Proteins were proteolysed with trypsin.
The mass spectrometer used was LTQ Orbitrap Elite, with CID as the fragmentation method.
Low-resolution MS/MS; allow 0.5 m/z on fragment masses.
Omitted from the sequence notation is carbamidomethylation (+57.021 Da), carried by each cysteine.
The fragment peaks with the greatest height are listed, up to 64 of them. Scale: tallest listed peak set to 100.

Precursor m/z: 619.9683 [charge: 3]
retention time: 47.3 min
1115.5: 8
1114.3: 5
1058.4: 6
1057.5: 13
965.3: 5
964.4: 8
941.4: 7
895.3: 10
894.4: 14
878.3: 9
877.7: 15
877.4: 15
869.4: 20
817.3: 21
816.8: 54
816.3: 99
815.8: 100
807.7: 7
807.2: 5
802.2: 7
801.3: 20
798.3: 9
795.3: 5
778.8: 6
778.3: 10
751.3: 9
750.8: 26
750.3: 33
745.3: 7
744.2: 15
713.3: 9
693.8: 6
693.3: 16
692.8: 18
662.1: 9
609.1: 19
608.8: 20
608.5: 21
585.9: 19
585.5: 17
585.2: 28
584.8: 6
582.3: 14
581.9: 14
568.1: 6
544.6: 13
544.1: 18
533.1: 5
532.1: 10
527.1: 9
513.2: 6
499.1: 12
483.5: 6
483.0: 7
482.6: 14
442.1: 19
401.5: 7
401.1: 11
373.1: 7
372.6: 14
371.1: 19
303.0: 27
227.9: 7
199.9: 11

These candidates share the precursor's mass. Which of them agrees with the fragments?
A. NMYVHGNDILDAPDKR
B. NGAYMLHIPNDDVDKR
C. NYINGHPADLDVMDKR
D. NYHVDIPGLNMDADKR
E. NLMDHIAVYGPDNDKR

The answer is E, NLMDHIAVYGPDNDKR.

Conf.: firm, 99%
Assigned peaks:
- a2, 199.9
- b2, 227.9
- y2, 303.0
- y6^2, 372.6
- y3-NH3 or y7^2, 401.1
- y8^2, 482.6
- y4 or y9^2, 532.1
- y12^2, 692.8
- y6, 744.2
- y6 13C, 745.3
- y13^2, 750.3
- b14^2 or b7-NH3, 778.3
- b7, 795.3
- y7, 801.3
- y7 13C, 802.2
- y14^2, 815.8
- b8, 894.4
- b8 13C, 895.3
- y8, 964.4
- y8 13C, 965.3
- b9, 1057.5
- b9 13C, 1058.4
- b10, 1114.3